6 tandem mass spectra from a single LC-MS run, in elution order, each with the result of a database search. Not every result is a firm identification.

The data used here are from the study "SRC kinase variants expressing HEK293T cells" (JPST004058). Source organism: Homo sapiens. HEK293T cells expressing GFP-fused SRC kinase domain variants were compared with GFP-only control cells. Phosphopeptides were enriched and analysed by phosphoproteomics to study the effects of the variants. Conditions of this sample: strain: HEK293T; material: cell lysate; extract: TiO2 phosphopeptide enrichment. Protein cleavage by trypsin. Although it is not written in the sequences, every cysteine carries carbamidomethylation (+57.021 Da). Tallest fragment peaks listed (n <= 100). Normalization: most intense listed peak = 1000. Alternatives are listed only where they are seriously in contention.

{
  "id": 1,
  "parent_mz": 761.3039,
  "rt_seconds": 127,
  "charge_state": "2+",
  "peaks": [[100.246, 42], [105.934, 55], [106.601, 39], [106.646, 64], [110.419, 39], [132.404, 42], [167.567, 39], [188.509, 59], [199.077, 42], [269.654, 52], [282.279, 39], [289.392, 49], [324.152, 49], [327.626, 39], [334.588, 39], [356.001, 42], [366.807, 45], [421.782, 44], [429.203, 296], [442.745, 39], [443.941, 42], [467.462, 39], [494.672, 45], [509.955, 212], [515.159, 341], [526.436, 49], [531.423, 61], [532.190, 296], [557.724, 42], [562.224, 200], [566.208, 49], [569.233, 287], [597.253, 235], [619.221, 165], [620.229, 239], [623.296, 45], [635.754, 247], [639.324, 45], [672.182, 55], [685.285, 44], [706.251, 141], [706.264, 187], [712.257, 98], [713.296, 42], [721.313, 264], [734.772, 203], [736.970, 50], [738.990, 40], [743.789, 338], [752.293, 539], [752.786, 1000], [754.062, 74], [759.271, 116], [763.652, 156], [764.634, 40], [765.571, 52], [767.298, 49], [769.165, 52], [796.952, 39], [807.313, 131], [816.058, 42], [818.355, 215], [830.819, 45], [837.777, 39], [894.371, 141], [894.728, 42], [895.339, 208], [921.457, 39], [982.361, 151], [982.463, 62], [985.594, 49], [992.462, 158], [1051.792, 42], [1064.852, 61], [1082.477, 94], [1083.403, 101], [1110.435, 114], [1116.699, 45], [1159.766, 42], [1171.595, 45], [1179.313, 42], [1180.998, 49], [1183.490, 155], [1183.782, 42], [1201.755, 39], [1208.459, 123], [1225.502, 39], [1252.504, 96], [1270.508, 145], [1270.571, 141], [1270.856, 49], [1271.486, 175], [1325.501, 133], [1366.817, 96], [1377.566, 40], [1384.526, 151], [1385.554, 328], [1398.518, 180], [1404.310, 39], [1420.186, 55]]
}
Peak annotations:
532.190 → y4
619.221 → y5 +S
706.251 → y6 +S
807.313 → y7 +T
1270.508 → y12
635.754 → y12^2
1384.526 → y13 +N
515.159 → y4-NH3
1252.504 → y12-H2O
752.293 → p-H2O^2
752.786 → p-NH3^2
Top candidate: HNSTTSSTSSGGY[+79.9663]R, probability 90%
Calculated mass: 1520.5893 Da
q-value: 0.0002
Taxon: Homo sapiens

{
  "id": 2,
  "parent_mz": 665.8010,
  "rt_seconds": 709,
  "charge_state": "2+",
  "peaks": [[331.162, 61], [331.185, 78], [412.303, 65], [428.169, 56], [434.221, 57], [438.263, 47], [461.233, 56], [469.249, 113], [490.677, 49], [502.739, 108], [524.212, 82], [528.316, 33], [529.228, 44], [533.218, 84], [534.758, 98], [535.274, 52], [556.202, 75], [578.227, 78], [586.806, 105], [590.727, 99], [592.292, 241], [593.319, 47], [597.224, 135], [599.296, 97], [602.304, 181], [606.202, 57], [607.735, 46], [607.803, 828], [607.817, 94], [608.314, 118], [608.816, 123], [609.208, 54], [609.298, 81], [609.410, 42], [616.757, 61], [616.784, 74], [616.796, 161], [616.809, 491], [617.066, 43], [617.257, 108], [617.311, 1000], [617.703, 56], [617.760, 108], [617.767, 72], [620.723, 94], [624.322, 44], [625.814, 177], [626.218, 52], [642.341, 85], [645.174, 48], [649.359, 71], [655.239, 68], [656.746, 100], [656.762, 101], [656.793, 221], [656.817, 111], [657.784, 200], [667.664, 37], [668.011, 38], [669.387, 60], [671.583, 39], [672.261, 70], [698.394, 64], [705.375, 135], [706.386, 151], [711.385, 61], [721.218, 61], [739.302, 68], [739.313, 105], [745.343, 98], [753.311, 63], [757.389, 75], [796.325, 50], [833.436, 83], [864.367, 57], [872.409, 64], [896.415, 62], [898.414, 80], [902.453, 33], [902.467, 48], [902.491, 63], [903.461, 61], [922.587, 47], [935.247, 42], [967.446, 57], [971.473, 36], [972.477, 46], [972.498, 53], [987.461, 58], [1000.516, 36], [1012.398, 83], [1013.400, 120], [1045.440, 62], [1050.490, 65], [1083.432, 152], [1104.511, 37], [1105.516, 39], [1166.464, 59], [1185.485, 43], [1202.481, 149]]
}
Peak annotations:
434.221 → y4
535.274 → y5 +T
592.292 → y6 +G
705.375 → y7 +L
833.436 → y8 +Q
1202.481 → y11 +DSS[+79.9663]
331.162 → b3 +KDS
626.218 → b5 +S[+79.9663]Q
739.302 → b6 +L
796.325 → b7 +G
1012.398 → b9 +TD
1083.432 → b10 +A
902.453 → y9-H3PO4
1104.511 → y11-H3PO4
533.218 → b10-H2O^2
1166.464 → b11-H2O
616.809 → p-H3PO4^2
656.793 → p-H2O^2
1105.516 → y11-H3PO4 M+1
Top candidate: KDSS[+79.9663]QLGTDATK, probability 90%; or KDS[+79.9663]SQLGTDATK, probability 5%
The site of the modification is ambiguous.
Calculated mass: 1329.5813 Da
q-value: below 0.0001
Taxon: Homo sapiens

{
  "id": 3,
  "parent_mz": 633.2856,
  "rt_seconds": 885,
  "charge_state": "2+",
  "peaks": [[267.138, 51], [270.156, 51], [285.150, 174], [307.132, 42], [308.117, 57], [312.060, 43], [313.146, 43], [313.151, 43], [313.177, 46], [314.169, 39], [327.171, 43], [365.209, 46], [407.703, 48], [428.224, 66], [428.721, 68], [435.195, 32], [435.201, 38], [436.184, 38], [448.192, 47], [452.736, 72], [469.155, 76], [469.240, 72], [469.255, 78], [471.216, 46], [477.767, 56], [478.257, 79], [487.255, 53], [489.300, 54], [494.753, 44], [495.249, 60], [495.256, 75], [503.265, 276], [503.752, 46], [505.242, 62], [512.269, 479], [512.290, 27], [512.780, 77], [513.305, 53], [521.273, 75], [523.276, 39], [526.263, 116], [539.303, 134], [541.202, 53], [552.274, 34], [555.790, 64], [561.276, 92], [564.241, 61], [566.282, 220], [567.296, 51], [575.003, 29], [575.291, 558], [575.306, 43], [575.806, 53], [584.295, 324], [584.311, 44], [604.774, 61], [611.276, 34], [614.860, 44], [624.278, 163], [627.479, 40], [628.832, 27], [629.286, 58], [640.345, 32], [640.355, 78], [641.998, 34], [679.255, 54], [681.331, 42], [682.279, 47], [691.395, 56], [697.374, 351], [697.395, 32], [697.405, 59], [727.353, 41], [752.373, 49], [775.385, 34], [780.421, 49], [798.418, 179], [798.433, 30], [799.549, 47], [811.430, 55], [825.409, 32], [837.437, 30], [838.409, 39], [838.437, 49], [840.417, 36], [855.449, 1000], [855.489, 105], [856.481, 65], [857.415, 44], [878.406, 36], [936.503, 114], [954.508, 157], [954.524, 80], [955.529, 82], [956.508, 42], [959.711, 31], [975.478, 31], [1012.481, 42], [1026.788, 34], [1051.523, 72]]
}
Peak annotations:
539.303 → y4
640.355 → y5 +T
697.374 → y6 +G
798.418 → y7 +T
855.449 → y8 +G
428.224 → y8^2
954.508 → y9 +V
477.767 → y9^2
604.774 → y11^2 +SS[+79.9663]
312.060 → b3 +GSS[+79.9663]
780.421 → y7-H2O
837.437 → y8-H2O
838.409 → y8-NH3
936.503 → y9-H2O
469.240 → y9-NH3^2
512.269 → y10-H3PO4^2
555.790 → y11-H3PO4^2
313.151 → b4-H3PO4
471.216 → b6-H3PO4
629.286 → b8-H3PO4
584.295 → p-H3PO4^2
624.278 → p-H2O^2
Top candidate: GSS[+79.9663]VGTGTNLHR, probability 85%; or GS[+79.9663]SVGTGTNLHR, probability 15%
The site of the modification is ambiguous.
Calculated mass: 1264.5561 Da
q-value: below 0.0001
Taxon: Homo sapiens

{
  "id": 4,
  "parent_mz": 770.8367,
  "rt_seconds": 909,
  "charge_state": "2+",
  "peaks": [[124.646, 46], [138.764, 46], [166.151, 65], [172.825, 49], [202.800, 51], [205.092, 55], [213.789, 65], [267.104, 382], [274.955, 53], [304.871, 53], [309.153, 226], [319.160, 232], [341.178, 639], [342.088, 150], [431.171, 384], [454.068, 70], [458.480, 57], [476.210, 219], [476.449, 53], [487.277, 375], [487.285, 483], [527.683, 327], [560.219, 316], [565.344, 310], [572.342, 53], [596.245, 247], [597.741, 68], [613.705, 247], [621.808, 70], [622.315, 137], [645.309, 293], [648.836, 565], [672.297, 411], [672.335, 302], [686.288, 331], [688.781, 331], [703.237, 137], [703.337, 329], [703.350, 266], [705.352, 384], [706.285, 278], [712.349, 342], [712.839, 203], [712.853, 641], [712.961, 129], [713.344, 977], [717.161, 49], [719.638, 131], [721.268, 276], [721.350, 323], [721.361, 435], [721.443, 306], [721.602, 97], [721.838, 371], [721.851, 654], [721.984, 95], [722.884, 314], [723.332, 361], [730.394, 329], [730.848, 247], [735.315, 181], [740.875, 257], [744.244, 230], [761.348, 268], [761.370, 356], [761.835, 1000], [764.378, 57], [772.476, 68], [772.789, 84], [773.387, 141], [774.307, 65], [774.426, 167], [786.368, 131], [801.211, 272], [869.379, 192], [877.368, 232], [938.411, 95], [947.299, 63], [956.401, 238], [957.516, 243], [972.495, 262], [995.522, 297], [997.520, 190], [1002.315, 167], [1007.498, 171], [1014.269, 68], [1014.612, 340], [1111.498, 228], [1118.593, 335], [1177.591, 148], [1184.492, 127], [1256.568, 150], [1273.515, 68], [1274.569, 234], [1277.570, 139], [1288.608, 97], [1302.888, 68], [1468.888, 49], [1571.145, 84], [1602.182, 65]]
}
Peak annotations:
487.285 → y4
869.379 → y7 +NST[+79.9663]
1111.498 → y9 +EL
1274.569 → y10 +Y
267.104 → b2 +HE
672.297 → b5 +YEL
1256.568 → y10-H2O
956.401 → b8-H3PO4
688.781 → b11-H2O^2
721.851 → p-H3PO4^2
761.835 → p-H2O^2
Top candidate: HEYELNST[+79.9663]PDKK, probability 60%; or HEYELNS[+79.9663]TPDKK, probability 25%
The site of the modification is ambiguous.
Taxon: Homo sapiens

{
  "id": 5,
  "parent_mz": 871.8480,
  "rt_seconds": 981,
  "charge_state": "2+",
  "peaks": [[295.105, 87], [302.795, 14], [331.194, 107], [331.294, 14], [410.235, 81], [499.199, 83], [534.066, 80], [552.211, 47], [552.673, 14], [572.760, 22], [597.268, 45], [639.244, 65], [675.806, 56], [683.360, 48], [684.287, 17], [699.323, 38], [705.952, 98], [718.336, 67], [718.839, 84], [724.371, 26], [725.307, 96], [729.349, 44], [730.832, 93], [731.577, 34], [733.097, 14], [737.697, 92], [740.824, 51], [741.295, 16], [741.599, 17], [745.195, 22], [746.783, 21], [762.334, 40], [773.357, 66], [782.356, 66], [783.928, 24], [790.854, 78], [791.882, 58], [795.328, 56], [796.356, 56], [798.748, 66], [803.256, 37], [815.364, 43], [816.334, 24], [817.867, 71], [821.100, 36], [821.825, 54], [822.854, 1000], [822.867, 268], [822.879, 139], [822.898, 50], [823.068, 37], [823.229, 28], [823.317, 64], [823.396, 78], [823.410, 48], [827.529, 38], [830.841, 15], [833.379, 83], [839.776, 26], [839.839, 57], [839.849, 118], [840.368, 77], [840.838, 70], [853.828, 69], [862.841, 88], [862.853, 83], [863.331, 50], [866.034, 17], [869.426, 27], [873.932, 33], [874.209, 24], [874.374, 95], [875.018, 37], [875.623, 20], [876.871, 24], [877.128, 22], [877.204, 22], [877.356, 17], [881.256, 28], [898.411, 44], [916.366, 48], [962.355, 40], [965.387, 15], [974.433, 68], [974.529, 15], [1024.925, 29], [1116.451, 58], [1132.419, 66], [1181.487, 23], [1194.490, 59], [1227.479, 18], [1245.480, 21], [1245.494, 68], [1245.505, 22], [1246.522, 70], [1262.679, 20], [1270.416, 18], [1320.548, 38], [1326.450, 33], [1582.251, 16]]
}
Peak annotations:
331.194 → y3 +PSK
597.268 → y5 +VS[+79.9663]
684.287 → y6 +S
552.211 → b4
639.244 → b5 +S
962.355 → b7 +RS[+79.9663]
1245.494 → b10 +PSV
683.360 → y7-H3PO4
675.806 → y12-H3PO4^2
1227.479 → b10-H2O
822.854 → p-H3PO4^2
839.849 → p-CH4SO^2
862.841 → p-H2O^2
863.331 → p-NH3^2
Top candidate: FM[+15.9949]EQSRS[+79.9663]PSVS[+79.9663]PSK, probability 75%; or FM[+15.9949]EQS[+79.9663]RSPSVS[+79.9663]PSK, probability 10%; or FM[+15.9949]EQSRS[+79.9663]PSVSPS[+79.9663]K, probability 5%
The site of the modification is ambiguous.
Taxon: Homo sapiens

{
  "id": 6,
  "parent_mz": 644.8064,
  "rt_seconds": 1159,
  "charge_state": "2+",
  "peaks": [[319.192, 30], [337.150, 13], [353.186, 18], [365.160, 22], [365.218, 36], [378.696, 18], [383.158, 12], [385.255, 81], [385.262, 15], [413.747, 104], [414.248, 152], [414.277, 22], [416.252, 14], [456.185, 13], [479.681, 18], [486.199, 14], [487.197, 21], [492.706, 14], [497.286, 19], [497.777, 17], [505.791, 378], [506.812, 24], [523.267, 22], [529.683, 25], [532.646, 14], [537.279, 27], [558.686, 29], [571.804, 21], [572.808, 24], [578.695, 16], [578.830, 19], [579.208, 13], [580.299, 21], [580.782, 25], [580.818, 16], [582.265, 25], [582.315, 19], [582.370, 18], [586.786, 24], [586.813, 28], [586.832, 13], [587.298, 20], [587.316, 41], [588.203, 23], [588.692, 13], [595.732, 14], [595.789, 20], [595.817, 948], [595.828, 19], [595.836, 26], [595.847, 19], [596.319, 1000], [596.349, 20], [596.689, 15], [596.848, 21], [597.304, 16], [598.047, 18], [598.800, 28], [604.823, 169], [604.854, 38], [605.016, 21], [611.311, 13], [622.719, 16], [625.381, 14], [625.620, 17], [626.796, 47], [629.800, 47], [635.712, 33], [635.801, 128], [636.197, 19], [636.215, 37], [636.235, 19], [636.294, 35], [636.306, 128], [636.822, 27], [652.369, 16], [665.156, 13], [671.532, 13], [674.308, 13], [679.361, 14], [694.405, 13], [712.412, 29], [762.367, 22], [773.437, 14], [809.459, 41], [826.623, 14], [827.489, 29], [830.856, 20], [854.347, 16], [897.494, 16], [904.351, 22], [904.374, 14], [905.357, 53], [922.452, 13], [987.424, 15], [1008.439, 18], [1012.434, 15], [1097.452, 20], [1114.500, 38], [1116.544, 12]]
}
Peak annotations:
385.255 → y3 +PIR
365.218 → y6^2 +STR
413.747 → y7^2 +P
505.791 → y9^2 +PS
904.351 → b8
1114.500 → b10 +PI
625.381 → y5-NH3
712.412 → y6-NH3
809.459 → y7-NH3
497.286 → y9-NH3^2
580.782 → y10-NH3^2
1097.452 → b10-NH3
595.817 → p-H3PO4^2
635.801 → p-H2O^2
636.294 → p-NH3^2
Top candidate: [-17.0265]-QS[+79.9663]PSPSTRPIR, probability 75%